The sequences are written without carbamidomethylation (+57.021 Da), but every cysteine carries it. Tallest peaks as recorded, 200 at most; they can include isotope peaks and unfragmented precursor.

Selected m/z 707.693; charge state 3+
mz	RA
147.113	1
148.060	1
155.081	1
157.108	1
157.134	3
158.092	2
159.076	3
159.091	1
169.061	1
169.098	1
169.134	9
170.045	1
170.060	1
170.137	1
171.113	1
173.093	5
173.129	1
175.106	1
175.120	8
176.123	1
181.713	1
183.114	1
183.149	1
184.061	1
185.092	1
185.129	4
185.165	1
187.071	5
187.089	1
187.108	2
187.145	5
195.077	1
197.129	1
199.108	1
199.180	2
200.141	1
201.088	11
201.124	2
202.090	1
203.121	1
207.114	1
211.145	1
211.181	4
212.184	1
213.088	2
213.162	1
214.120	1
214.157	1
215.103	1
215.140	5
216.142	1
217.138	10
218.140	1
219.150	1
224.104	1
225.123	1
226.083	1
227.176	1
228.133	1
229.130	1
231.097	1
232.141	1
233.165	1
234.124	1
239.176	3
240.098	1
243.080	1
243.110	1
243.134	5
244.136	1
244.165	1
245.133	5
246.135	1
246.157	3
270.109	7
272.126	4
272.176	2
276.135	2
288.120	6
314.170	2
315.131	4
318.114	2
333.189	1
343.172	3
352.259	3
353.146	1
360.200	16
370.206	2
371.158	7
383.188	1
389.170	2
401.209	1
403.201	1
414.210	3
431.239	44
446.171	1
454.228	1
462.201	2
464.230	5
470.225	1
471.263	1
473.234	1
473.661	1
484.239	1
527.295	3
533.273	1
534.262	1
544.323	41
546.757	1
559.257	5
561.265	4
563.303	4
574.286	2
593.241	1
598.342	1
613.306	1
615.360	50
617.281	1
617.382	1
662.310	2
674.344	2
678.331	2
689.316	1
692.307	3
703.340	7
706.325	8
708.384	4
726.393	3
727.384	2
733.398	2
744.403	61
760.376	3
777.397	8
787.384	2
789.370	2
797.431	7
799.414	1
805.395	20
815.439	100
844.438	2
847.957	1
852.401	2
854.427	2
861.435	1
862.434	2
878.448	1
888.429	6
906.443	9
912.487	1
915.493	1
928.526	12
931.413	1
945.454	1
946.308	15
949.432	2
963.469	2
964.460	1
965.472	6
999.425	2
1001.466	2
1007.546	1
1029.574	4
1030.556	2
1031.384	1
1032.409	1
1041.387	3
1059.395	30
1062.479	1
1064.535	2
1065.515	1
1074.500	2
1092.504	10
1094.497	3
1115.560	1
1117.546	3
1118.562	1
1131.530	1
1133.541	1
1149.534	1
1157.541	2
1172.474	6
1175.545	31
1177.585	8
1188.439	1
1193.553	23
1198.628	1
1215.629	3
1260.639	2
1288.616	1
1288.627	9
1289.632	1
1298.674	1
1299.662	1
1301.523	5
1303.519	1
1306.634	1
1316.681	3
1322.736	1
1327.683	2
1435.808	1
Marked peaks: y1 at 175.12, y2 at 246.16, y3 at 360.20, y4 at 431.24, y5 at 544.32, y6 at 615.36, y7 at 744.40, y8 at 815.44, y9 at 928.53, y10 at 1029.57, y12 at 1215.63, y13 at 1316.68, b2 at 245.13, b5 at 559.26, b7 at 805.40, b8 at 906.44, b9 at 963.47, b10 at 1092.50, b11 at 1193.55, b12 at 1306.63, y1-H2O at 157.11, y1-NH3 at 158.09, y2-NH3 at 229.13, y3-NH3 at 343.17, y4-NH3 at 414.21, y5-NH3 at 527.30, y7-H2O at 726.39, y8-H2O at 797.43, y13-H2O at 1298.67, b7-H2O at 787.38, b8-H2O at 888.43, b9-H2O at 945.45, b10-H2O at 1074.50, b11-H2O at 1175.55, b12-H2O at 1288.63, a2 at 217.14, a7 at 777.40, a8 at 878.45, internal IA-CO at 157.13, internal TG at 159.08, internal GE-H2O at 169.06, internal AE-CO at 173.09, internal VT-CO at 173.13, internal VT-H2O at 183.11, internal IA at 185.13, internal GE at 187.07, internal TI-CO at 187.15, internal TI-H2O at 197.13, internal AE at 201.09, internal VT at 201.12, internal ET-H2O at 213.09, internal TI at 215.14, internal ET at 231.10, internal TGE-H2O at 270.11, internal AEA at 272.13, internal QF at 276.14, internal TGE at 288.12, internal IAE at 314.17, internal GEQ at 315.13, internal MGE at 318.11, internal TGET at 389.17, internal MGEQ at 446.17, internal GEQF at 462.20, y1 M+1 at 176.12, internal AE M+1 at 202.09, internal TI M+1 at 216.14, a2 M+1 at 218.14, b2 M+1 at 246.14, b12-H2O M+1 at 1289.63
Top candidate: LMGEQFVTGETIAEALANAR (firm)
PTMs: none; Chemical formula: C91H149N25O31S; Monoisotopic mass: 2120.0572 Da; Share of listed intensity explained: 70%; Bonds covered: 15 of 19; Measured neutral mass: 2120.057 Da

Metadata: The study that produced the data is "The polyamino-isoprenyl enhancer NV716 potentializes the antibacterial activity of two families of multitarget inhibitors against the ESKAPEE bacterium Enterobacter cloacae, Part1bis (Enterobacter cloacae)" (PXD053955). organism=Enterobacter cloacae. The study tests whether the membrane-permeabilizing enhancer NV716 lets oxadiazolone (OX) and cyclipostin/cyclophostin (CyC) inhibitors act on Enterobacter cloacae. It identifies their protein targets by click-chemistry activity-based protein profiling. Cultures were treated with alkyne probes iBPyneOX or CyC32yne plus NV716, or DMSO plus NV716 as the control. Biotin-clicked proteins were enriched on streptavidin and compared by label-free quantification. The sample: strain: ATCC 23355; material: cell lysate; extract: streptavidin enrichment of click-labelled proteins. Enzymatic digestion was performed using trypsin. Tandem mass spectra were obtained on Q Exactive Plus. The peak lists were processed by MaxQuant, which moves fragments of known charge to their 1+ m/z.